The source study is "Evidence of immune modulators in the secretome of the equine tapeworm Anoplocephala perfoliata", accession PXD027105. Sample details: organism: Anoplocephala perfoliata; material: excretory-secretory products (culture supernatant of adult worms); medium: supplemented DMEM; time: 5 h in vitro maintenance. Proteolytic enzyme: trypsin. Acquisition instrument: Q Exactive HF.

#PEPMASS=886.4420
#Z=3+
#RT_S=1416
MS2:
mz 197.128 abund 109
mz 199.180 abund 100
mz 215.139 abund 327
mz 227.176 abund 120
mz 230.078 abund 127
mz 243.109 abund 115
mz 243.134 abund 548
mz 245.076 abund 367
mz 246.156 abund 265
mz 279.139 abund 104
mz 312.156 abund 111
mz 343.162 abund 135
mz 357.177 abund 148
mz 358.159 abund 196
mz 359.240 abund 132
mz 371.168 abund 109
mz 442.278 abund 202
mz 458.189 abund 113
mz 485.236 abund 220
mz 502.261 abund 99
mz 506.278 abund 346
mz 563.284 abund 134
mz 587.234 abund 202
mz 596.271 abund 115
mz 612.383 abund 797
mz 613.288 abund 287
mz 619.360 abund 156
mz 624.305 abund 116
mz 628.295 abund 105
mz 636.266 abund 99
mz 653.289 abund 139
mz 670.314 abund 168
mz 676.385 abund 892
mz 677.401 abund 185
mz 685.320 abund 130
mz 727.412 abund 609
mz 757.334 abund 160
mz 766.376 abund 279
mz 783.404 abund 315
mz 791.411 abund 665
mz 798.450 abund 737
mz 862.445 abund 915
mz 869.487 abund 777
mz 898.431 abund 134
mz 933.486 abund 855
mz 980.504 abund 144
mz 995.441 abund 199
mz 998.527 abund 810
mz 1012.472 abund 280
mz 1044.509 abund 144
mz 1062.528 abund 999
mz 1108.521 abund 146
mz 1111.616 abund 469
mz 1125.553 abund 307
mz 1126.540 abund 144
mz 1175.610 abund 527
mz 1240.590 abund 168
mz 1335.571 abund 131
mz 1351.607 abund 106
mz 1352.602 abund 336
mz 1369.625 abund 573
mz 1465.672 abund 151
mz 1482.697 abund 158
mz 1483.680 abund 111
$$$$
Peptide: IENQQGIDNLDEIIEAADGIM[Oxidation]IAR
Certainty: 99%
Next best: none in contention
Theoretical neutral mass: 2656.3014 Da
Mass error: +1.0 ppm
Share of listed intensity explained: 89%
Bonds covered: 21 of 23
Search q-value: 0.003
Neutral mass: 2656.304 Da
Annotated peaks: y(2) +AR at 246.156, y(3) +I at 359.240, y(4) +M[Oxidation] at 506.278, y(5) +I at 619.360, y(6) +G at 676.385, y(7) +D at 791.411, y(8) +A at 862.445, y(9) +A at 933.486, y(10) +E at 1062.528, y(11) +I at 1175.610, b(2) +IE at 243.134, b(3) +N at 357.177, b(4) +Q at 485.236, b(5) +Q at 613.288, b(6) +G at 670.314, b(7) +I at 783.404, b(8) +D at 898.431, b(9) +N at 1012.472, b(10) +L at 1125.553, b(11) +D at 1240.590, b(12) +E at 1369.625, b(13) +I at 1482.697, y(4)-CH4SO at 442.278, y(6)-CH4SO at 612.383, y(7)-CH4SO at 727.412, y(8)-CH4SO at 798.450, y(9)-CH4SO at 869.487, y(10)-CH4SO at 998.527, y(10)-H2O at 1044.509, y(11)-CH4SO at 1111.616, b(5)-NH3 at 596.271, b(6)-NH3 at 653.289, b(7)-NH3 at 766.376, b(9)-NH3 at 995.441, b(10)-NH3 at 1108.521, b(12)-H2O at 1351.607, b(12)-NH3 at 1352.602, b(13)-NH3 at 1465.672, a(2) at 215.139, int II-CO at 199.180, int II at 227.176, int DN at 230.078, int NQ at 243.109, int DE at 245.076, int IDN at 343.162, int LDE at 358.159, int NQQ at 371.168, int DNLD at 458.189